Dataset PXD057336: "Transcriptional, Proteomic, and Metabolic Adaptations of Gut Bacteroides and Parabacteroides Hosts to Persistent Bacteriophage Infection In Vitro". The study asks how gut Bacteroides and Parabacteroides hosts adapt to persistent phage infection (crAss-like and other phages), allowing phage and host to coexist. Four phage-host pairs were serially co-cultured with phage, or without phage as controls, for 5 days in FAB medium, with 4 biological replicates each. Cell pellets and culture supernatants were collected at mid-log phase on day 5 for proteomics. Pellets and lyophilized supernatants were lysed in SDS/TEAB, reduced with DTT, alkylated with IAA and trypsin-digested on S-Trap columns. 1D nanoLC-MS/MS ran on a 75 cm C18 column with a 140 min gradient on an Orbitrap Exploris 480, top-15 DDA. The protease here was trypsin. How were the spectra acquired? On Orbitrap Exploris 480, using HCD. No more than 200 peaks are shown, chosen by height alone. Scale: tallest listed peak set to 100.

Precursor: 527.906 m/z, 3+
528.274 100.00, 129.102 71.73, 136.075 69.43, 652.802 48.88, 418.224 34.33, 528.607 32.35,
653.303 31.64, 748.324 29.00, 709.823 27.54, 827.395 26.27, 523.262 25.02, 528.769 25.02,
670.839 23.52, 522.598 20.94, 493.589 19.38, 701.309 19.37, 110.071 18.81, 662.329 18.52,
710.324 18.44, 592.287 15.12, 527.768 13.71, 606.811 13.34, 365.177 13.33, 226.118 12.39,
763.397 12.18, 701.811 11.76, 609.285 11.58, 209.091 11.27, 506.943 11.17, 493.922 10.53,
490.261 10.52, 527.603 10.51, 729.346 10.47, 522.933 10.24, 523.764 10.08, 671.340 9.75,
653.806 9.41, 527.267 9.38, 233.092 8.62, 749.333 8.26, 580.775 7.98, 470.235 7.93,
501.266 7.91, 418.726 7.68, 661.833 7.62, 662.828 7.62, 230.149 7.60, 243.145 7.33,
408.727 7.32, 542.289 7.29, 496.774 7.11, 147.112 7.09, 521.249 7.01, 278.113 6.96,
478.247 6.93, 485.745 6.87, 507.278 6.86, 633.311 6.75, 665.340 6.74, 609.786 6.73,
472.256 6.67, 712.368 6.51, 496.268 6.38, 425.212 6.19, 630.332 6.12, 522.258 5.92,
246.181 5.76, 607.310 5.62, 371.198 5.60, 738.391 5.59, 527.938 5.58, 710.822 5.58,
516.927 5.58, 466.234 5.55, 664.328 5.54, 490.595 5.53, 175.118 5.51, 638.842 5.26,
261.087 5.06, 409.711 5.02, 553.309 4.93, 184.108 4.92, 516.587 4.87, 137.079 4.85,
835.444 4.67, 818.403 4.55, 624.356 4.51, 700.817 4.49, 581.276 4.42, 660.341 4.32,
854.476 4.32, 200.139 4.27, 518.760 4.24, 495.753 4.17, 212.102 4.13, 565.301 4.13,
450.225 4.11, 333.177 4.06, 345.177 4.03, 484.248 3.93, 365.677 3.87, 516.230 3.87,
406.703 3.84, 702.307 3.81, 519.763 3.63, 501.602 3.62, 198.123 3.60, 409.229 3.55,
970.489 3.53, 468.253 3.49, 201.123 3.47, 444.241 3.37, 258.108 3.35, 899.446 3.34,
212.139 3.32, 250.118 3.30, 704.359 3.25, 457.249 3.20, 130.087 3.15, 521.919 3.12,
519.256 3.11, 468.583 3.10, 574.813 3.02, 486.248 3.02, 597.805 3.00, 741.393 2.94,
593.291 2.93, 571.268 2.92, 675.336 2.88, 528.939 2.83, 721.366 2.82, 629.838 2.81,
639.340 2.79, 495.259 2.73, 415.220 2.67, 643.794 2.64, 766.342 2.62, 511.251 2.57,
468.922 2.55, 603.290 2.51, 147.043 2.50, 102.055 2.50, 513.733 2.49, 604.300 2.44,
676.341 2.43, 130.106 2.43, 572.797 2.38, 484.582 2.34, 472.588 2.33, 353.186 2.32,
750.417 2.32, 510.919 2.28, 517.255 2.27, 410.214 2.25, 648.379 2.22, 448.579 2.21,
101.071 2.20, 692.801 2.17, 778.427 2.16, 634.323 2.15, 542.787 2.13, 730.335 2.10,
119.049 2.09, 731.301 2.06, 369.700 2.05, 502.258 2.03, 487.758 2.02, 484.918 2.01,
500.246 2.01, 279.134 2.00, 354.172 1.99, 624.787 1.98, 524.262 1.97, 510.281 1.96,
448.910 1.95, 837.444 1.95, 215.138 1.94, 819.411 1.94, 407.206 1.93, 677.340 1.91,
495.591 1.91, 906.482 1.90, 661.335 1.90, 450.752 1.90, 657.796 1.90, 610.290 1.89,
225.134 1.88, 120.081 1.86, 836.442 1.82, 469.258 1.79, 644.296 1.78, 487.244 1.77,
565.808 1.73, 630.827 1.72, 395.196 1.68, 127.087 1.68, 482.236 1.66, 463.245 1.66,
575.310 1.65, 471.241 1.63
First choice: YNSGDGGDRPQRPY
Probability: 0.99
Alternatives: -
Modified residues: none
Formula: C66H96N22O24
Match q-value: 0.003
Precursor neutral mass: 1580.696 Da
Ion assignments: 101.071 -> imm. Q; 136.075 -> imm. Y; 137.079 -> imm. Y M+1; 250.118 -> a2; 261.087 -> b2-17; 278.113 -> b2; 279.134 -> y2; 408.727 -> y6(2+); 409.229 -> y6(2+) M+1; 485.745 -> y8-18(2+); 486.248 -> y8-18(2+) M+1; 523.262 -> y9(2+); 523.764 -> y9(2+) M+1; 524.262 -> y9(2+) M+2; 580.775 -> y10(2+); 581.276 -> y10(2+) M+1; 609.285 -> y11(2+); 609.786 -> y11(2+) M+1; 610.290 -> y11(2+) M+2; 643.794 -> y12-18(2+); 644.296 -> y12-18(2+) M+1; 652.802 -> y12(2+); 653.303 -> y12(2+) M+1; 653.806 -> y12(2+) M+2; 660.341 -> y5; 700.817 -> b13(2+); 701.309 -> y13-17(2+); 701.811 -> y13-17(2+) M+1; 702.307 -> y13-17(2+) M+2; 709.823 -> y13(2+); 710.324 -> y13(2+) M+1; 710.822 -> y13(2+) M+2; 970.489 -> y8-18